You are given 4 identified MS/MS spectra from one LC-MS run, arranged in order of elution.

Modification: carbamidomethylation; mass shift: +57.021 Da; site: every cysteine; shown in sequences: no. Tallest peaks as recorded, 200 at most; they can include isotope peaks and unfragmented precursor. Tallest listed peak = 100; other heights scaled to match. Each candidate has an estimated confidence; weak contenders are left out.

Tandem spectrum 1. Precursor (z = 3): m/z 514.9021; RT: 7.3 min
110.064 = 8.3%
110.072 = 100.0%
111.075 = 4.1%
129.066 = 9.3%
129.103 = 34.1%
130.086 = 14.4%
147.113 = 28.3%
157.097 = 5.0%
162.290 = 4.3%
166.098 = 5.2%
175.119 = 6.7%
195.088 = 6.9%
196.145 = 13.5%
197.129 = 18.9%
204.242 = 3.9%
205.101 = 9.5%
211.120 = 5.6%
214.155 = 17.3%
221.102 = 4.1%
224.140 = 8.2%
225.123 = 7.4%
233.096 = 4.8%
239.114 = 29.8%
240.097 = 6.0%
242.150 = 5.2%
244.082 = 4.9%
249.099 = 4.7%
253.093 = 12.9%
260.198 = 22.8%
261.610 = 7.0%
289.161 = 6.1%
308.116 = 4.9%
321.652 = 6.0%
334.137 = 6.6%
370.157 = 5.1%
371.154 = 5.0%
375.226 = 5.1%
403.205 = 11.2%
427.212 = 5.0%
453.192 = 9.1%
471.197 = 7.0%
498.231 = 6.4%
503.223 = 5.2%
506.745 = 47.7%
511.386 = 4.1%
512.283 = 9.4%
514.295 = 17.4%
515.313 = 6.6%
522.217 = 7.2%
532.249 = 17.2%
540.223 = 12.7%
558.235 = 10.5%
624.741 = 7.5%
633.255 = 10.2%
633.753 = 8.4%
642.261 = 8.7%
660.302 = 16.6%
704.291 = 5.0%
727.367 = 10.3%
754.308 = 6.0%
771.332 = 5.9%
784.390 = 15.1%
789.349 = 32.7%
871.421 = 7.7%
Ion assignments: 110.072 imm. H, 129.103 y1-18, 239.114 b2, 147.113 y1, 260.198 y2, 784.390 y7, 130.086 y1-17, 253.093 internal-HD, 540.223 b5-18, 558.235 b5, 727.367 y6, 633.255 b12-18(2+), 205.101 internal-TM-28, 512.283 y4, 453.192 b4-18, 642.261 b12(2+), 633.753 b12-18(2+)+i, 871.421 y8, 471.197 b4, 211.120 a2, 370.157 b3, 375.226 y3, 427.212 y8-18(2+), 371.154 b7-18(2+), 233.096 internal-TM, 111.075 imm. H+i, 221.102 b2-18
Plausible peptides:
1. HTMTSNSGSQHDLK: 0.90
Intensity explained: 52%

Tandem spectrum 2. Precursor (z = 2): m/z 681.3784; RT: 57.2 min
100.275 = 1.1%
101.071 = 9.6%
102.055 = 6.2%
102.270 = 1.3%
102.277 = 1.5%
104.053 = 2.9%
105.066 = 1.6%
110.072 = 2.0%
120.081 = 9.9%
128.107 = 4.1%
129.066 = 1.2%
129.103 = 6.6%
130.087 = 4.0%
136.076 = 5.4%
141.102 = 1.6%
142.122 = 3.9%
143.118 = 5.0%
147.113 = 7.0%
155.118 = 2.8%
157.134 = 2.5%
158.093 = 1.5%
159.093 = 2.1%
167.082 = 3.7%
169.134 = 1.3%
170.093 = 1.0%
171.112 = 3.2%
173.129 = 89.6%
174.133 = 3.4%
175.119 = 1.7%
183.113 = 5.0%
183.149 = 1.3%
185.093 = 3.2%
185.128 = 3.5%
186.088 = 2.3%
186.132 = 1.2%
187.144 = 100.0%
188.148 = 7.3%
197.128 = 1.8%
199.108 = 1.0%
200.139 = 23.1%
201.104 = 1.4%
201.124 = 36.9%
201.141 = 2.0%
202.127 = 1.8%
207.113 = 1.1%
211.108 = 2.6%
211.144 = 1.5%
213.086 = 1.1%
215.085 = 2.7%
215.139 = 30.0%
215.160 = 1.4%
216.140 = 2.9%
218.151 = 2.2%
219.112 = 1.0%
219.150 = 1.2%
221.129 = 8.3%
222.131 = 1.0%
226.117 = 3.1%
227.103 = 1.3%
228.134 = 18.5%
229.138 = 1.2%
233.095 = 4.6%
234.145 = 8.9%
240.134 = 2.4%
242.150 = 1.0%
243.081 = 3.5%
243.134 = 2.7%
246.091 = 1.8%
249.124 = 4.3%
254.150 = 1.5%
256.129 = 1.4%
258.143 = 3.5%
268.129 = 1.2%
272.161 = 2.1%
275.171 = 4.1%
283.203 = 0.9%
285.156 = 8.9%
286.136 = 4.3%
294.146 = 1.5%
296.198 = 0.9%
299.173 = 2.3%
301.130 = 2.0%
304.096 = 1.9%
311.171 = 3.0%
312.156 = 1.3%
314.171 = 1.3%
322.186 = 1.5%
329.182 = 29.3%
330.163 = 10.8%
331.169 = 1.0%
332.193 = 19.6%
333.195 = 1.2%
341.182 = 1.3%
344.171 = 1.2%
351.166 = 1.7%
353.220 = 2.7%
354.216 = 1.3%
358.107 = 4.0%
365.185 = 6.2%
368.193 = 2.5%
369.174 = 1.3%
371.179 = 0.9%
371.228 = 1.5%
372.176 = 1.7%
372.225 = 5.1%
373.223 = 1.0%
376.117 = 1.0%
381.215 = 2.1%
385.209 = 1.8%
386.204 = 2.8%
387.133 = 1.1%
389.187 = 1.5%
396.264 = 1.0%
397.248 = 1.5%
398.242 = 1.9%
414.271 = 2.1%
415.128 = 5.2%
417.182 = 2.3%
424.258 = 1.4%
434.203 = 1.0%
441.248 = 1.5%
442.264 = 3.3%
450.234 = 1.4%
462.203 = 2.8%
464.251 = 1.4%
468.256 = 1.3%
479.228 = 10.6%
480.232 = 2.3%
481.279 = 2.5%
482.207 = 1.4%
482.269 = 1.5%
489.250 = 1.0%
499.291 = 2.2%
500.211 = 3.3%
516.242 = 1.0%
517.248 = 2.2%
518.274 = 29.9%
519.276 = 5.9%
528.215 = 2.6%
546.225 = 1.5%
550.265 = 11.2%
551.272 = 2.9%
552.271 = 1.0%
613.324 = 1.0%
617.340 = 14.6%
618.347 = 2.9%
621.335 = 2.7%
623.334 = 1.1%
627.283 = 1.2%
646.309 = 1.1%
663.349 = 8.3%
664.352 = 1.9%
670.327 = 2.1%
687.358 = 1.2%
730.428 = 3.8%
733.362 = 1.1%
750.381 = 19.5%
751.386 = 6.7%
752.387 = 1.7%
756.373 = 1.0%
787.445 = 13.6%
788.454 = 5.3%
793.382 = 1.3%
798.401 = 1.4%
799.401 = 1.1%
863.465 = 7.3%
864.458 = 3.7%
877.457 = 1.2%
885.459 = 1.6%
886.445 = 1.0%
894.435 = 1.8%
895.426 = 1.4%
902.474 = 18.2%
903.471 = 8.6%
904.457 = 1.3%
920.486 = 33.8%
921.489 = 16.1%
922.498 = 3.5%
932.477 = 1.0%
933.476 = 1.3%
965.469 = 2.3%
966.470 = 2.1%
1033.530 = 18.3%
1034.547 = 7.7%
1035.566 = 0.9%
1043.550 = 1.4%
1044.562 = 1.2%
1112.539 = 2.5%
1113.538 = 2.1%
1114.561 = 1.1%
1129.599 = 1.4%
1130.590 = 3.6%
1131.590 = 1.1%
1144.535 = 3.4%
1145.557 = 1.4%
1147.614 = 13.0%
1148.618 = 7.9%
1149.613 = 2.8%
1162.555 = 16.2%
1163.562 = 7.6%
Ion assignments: 187.144 a2, 920.486 y9, 215.139 b2, 329.182 b3, 750.381 y7, 902.474 y9-18, 921.489 y9+i, 1147.614 y11, 550.265 y5, 479.228 y4, 234.145 y2, 285.156 internal-NLG, 903.471 y9-18+i, 663.349 y6, 1148.618 y11+i, 863.465 y8, 188.148 a2+i, 147.113 y1, 751.386 y7+i, 129.103 y1-18, 365.185 y3, 130.087 y1-17, 1130.590 y11-17, 258.143 internal-GLS, 922.498 y9+2i, 442.264 b4, 311.171 b3-18, 216.140 b2+i, 551.272 y5+i, 104.053 imm. M, 1149.613 y11+2i, 386.204 internal-SLAN, 462.203 y4-17, 481.279 b5-18, 240.134 internal-GLS-18, 480.232 y4+i, 299.173 internal-LAN, 499.291 b5, 272.161 internal-SLA, 414.271 a4, 664.352 y6+i, 398.242 internal-INLG, 197.128 b2-18, 752.387 y7+2i, 254.150 internal-SLA-18, 371.228 internal-LGLS, 424.258 b4-18, 1129.599 y11-18, 312.156 b3-17, 1131.590 y11-17+i, 733.362 y7-17, 552.271 y5+2i
Plausible peptides:
1. TINLGLSLANMSK: 0.99
Intensity explained: 42%
Likely also present: SIEMDGLVWGGAK, charge 2, m/z 681.84; its peaks: 201.124 b2, 218.151 y2, 275.171 y3, 332.193 y4, 518.274 y5, 617.340 y6, 730.428 y7, 787.445 y8, 1162.555 y11

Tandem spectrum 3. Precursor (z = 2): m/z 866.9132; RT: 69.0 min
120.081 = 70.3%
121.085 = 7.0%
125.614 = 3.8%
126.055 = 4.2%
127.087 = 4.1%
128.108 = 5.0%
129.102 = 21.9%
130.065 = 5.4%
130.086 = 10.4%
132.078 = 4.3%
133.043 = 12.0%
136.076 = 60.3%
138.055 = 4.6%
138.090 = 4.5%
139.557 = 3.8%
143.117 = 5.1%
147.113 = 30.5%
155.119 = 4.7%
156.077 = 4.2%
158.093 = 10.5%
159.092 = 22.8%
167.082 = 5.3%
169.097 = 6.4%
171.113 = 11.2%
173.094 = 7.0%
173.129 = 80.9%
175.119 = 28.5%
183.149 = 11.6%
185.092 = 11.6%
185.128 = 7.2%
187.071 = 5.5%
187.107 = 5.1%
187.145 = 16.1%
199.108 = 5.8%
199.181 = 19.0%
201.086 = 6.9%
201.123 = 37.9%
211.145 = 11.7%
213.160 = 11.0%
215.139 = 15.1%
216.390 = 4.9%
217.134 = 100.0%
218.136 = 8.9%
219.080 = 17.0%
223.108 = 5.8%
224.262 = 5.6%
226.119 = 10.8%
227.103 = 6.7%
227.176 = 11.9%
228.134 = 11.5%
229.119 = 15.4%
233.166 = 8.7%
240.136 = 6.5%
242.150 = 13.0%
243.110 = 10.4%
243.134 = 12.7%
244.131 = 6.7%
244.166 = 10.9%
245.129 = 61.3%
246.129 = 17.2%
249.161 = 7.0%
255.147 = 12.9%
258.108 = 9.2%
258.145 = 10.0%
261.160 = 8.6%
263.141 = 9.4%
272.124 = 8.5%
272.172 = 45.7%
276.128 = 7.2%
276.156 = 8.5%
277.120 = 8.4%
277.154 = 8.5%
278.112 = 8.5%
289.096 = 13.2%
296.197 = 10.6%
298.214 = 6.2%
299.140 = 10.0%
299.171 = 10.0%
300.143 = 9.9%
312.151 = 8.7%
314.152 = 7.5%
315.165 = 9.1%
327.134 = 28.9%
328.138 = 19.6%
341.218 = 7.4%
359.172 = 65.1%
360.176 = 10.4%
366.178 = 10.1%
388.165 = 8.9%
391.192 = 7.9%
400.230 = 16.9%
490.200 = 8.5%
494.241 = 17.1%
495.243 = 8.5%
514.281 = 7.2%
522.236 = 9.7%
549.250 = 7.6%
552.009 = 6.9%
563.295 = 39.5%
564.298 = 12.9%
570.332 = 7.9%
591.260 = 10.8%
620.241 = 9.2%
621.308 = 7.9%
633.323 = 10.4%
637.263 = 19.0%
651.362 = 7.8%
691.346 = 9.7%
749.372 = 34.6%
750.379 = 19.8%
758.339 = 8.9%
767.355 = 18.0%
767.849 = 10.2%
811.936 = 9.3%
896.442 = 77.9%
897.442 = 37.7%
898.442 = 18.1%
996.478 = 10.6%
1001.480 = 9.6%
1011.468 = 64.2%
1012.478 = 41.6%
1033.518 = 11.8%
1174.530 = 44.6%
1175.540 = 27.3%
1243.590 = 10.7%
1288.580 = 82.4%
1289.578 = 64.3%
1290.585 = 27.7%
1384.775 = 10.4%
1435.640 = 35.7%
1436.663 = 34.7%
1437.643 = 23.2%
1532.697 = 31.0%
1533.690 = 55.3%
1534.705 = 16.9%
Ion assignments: 217.134 internal-PF-28, 1288.580 y9, 173.129 a2, 896.442 y6, 120.081 imm. F, 359.172 internal-PFN, 1289.578 y9+i, 1011.468 y7, 245.129 internal-PF, 136.076 imm. Y, 1533.690 y11+i, 272.172 y2, 1174.530 y8, 1012.478 y7+i, 563.295 y4, 201.123 b2, 897.442 y6+i, 1435.640 y10, 749.372 y5, 1532.697 y11, 175.119 y1, 1290.585 y9+2i, 1175.540 y8+i, 159.092 imm. W, 750.379 y5+i, 637.263 internal-PFNYD, 898.442 y6+2i, 1534.705 y11+2i, 400.230 y3, 255.147 y2-17, 564.298 y4+i, 226.119 internal-QP, 158.093 y1-17, 360.176 internal-PFN+i, 522.236 internal-PFNY, 218.136 internal-PF-28+i, 758.339 y11-17(2+), 278.112 internal-NY, 121.085 imm. F+i
Plausible peptides:
1. TVPFNYDFWYQPR: 0.99
Intensity explained: 60%

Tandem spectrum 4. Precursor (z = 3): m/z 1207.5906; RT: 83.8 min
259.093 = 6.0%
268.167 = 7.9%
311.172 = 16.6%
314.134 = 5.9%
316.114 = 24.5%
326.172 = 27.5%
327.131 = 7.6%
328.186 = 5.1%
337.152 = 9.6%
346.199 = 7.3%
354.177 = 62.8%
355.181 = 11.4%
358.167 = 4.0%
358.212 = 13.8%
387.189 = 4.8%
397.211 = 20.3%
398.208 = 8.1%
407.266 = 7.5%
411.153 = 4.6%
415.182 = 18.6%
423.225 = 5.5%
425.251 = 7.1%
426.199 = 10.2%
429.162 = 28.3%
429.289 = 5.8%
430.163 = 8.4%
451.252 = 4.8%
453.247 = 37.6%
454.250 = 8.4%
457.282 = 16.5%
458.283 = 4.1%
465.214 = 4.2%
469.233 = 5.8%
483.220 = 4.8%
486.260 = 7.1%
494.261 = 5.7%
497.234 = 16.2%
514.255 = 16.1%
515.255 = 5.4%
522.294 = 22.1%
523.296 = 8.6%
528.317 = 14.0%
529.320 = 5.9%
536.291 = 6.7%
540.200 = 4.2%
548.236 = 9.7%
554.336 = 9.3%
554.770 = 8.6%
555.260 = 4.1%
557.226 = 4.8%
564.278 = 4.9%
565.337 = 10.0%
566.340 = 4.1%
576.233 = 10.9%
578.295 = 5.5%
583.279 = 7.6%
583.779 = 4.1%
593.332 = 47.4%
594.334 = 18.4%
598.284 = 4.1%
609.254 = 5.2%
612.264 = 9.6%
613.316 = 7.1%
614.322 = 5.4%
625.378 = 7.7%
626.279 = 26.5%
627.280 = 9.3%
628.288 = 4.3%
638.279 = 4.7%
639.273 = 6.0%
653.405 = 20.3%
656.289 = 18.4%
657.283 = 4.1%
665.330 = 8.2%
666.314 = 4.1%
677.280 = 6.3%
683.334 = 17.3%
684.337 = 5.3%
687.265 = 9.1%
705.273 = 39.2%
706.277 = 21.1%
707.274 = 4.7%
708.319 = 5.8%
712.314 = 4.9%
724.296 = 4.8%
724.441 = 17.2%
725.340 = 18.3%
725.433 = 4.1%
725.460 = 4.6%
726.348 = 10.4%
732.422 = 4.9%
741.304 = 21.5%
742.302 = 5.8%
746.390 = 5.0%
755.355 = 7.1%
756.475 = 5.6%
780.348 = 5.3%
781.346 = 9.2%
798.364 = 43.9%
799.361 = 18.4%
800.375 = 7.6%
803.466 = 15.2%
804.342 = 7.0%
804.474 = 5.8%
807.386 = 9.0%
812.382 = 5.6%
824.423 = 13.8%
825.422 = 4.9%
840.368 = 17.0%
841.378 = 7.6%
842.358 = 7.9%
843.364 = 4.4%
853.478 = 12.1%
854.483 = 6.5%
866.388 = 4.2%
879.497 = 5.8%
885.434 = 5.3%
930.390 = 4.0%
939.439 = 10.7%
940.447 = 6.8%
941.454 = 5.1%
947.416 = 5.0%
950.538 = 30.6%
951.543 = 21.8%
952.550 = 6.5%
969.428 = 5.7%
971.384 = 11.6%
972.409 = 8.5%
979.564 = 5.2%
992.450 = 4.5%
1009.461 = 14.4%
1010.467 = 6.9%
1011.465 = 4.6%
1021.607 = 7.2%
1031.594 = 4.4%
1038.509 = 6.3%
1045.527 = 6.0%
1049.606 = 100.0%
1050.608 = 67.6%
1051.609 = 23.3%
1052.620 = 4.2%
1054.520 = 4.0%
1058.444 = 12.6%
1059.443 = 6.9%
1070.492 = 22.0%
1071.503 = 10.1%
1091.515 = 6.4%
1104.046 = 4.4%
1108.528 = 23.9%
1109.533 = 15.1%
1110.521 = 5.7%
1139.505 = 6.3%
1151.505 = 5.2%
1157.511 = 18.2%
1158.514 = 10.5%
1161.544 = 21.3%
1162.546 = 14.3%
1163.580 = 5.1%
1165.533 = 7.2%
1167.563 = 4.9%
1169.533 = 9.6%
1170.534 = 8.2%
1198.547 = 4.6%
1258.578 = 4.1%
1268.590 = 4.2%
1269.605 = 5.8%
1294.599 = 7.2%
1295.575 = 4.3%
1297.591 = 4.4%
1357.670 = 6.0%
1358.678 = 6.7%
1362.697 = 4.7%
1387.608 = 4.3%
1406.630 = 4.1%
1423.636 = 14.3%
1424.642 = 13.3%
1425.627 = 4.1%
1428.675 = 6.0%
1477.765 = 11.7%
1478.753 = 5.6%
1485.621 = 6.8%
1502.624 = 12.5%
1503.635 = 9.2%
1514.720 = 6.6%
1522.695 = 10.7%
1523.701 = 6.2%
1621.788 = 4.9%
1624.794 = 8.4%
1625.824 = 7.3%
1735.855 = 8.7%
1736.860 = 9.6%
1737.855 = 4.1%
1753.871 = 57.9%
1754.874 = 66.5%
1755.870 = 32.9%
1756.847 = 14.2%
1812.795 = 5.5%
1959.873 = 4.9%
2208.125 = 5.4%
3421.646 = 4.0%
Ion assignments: 1049.606 b10, 1050.608 b10+i, 1754.874 b16+i, 354.177 internal-PQQ, 1753.871 b16, 593.332 b6, 705.273 internal-PTDDFE, 453.247 internal-PQQV, 1755.870 b16+2i, 950.538 b9, 429.162 internal-PTDD, 326.172 internal-PVE, 626.279 internal-PNVGEE, 316.114 internal-GEE, 1051.609 b10+2i, 522.294 internal-PVEPV, 951.543 b9+i, 706.277 internal-PTDDFE+i, 397.211 b4, 653.405 internal-PVPLFV, 415.182 internal-VGEE, 594.334 b6+i, 683.334 internal-PQQVTE, 311.172 internal-PNV, 457.282 internal-VPLF, 497.234 internal-PNVGE, 803.466 b8, 358.212 internal-PLF, 1477.765 b14, 355.181 internal-PQQ+i, 576.233 internal-PTDDF, 426.199 internal-DPNV, 565.337 a6, 1736.860 b16-18+i, 627.280 internal-PNVGEE+i, 554.336 internal-PVPLF, 1735.855 b16-18, 523.296 internal-PVEPV+i, 430.163 internal-PTDD+i, 454.250 internal-PQQV+i, 1624.794 y15-18, 268.167 b3, 327.131 internal-DPN, 407.266 internal-PVPL, 346.199 y3, 1021.607 a10, 1514.720 y14, 952.550 b9+2i, 314.134 internal-PTD, 804.474 b8+i, 494.261 b5, 423.225 internal-PVEP, 684.337 internal-PQQVTE+i, 328.186 y3-18, 1167.563 y11-18, 483.220 internal-EPQQ, 707.274 internal-PTDDFE+2i, 1031.594 b10-18, 1297.591 y12-17, 628.288 internal-PNVGEE+2i, 1052.620 b10+3i, 458.283 internal-VPLF+i, 566.340 a6+i, 1737.855 b16-18+2i
Plausible peptides:
1. APVEPVPLFVPTDDFEPQQVTEDPNVGEEVVVE: 0.90
Intensity explained: 51%

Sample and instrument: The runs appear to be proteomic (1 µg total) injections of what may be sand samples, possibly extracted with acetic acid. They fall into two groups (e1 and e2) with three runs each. Enzyme used for proteolysis: trypsin. Fragmentation technique: HCD.